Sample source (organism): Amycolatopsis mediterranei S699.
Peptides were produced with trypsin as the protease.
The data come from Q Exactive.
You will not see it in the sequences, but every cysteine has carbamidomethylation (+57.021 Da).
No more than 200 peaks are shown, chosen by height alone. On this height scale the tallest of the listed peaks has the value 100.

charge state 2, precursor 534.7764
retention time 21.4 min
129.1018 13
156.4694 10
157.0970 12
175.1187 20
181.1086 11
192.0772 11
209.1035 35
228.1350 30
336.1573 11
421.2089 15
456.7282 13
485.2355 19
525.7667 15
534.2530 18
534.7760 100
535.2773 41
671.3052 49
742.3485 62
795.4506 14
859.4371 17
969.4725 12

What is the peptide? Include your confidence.
VGAVAHETER
Probability: 99%

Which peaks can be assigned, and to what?
a2 129.1018
b2 157.0970
y1 175.1187
internal-AH-28 181.1086
internal-AH 209.1035
b3 228.1350
y5(2+) 336.1573
y7(2+) 421.2089
y8(2+) 456.7282
y9(2+) 485.2355
precursor-18(2+) 525.7667
precursor(2+) 534.7760
precursor(2+) iso1 535.2773
y5 671.3052
y6 742.3485
y9 969.4725